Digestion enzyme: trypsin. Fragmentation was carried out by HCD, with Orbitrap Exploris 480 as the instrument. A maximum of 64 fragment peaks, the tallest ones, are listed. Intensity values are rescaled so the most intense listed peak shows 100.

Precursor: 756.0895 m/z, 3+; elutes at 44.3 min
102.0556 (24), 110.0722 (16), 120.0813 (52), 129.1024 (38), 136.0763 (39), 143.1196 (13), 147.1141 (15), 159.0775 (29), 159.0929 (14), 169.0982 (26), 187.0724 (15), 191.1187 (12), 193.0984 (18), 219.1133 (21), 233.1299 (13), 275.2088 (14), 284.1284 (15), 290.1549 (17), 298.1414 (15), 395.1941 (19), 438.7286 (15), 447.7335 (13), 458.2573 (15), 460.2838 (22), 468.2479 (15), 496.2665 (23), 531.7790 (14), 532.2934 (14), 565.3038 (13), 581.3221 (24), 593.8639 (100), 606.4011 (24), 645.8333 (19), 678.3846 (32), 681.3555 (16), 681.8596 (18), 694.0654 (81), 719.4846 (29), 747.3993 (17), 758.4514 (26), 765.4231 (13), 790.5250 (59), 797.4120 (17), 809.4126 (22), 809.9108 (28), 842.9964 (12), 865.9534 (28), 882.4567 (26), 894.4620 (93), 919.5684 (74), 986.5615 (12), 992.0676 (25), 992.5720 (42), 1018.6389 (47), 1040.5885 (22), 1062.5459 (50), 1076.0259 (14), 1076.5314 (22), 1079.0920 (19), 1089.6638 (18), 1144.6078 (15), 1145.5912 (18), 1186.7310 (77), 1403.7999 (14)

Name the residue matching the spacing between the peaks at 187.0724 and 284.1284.
Gap of 97.0560 observed, consistent with residue mass 97.0528 for proline (P).

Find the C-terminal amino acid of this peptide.
K = lysine.

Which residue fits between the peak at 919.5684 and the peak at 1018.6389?
Spacing 99.0705 -> valine (V), residue mass 99.0684.

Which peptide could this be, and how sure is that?
DAPPAELGLSEPAVEAIFALKK, 99%

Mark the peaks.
{"147.1141": "y1", "275.2088": "y2", "606.4011": "y5", "719.4846": "y6", "790.5250": "y7", "919.5684": "y8", "460.2838": "y8 2+", "1018.6389": "y9", "1089.6638": "y10", "1186.7310": "y11", "593.8639": "y11 2+", "758.4514": "y14 2+", "992.0676": "y19 2+", "1040.5885": "y20 2+", "694.0654": "y20 3+", "187.0724": "b2", "284.1284": "b3", "129.1024": "y1-H2O", "159.0775": "a2", "298.1414": "int. PAE", "395.1941": "int. PPAE", "468.2479": "int. PAELG", "565.3038": "int. PPAELG", "102.0556": "E immonium", "120.0813": "F immonium", "992.5720": "y19 2+ M+1"}